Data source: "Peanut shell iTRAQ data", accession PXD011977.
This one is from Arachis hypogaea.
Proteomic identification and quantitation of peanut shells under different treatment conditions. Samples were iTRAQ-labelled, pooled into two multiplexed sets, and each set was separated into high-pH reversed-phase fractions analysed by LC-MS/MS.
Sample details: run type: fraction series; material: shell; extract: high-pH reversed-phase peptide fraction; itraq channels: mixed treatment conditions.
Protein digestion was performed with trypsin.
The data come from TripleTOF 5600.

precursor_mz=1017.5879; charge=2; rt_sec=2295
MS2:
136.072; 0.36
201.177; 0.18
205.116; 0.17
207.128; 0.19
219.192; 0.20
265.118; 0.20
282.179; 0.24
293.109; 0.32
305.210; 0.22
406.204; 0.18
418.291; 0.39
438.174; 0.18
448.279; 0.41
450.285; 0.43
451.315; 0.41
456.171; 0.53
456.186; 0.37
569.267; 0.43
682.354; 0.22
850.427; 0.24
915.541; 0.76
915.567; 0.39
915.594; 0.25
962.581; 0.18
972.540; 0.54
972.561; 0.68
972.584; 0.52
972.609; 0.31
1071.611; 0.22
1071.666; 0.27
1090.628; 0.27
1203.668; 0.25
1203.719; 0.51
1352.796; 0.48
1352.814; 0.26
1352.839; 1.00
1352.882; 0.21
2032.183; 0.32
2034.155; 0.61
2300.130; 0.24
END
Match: EYYILPAIVGPPGGGVK(+304.21) (99%)
Molecular formula: C90[13C]7H152N21[15N]O25
Theoretical neutral mass: 2033.1504 Da
Mass error: +5.3 ppm
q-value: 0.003
Precursor neutral mass: 2033.161 Da
Order not fixed by the main ion series: E1-Y2, P6-A7, P11-V16
Matched peaks: 451.315 [y(1)], 915.567 [y(7)], 972.584 [y(8)], 1071.666 [y(9)], 1352.814 [y(12)], 293.109 [b(2)], 456.171 [b(3)], 569.267 [b(4)], 682.354 [b(5)], 850.427 [b(7)], 438.174 [b(3)-H2O], 265.118 [a(2)], 2034.155 [prec], 282.179 [LPA internal], 305.210 [cleaved tag]